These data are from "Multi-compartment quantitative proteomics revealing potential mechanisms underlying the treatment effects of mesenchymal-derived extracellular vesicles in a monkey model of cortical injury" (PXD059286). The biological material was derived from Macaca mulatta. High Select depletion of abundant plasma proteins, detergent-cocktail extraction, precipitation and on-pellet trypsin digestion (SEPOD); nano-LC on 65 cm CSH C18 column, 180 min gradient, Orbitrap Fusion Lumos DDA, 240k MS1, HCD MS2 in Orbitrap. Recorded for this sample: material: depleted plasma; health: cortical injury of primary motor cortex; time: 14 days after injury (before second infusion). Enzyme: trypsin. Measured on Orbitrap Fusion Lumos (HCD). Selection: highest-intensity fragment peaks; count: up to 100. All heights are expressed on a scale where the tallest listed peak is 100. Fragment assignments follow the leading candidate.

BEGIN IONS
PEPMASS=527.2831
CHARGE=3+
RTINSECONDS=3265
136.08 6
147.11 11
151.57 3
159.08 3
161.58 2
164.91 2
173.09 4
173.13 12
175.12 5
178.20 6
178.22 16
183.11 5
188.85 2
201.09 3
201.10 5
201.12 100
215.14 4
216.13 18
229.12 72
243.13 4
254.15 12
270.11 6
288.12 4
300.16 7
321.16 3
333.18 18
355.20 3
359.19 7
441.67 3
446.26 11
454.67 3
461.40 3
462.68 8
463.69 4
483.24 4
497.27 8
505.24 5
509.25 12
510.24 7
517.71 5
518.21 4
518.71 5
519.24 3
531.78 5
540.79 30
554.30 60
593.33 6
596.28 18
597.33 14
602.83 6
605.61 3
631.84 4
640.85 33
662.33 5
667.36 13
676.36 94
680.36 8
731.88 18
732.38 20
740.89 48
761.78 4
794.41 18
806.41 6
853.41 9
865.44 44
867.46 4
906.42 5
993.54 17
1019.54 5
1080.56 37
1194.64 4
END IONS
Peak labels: a2 = 201.12, y13++ = 676.36, b2 = 229.12, y14++ = 740.89, y8 = 865.44, y10 = 1080.56, y12++ = 640.85, y10++ = 540.79, y14-NH3++ = 732.38, y14-H2O++ = 731.88, int. SK = 216.13, y7 = 794.41, y3 = 333.18, y9 = 993.54, y11++ = 597.33, y13-H2O++ = 667.36, y4 = 446.26, y1 = 147.11, y6 = 680.36, y9++ = 497.27, int. ASIS = 359.19, b3 = 300.16, int. EAS-H2O = 270.11, y5 = 593.33, y10-H2O++ = 531.78, y12-H2O++ = 631.84, int. EAS = 288.12, int. AS = 159.08
Shortlist:
- VEASISKANSFLGEK - confident
Theoretical neutral mass: 1578.8253 Da
Matched intensity: 70%
Bonds covered: 13 of 14
Measured neutral mass: 1578.827 Da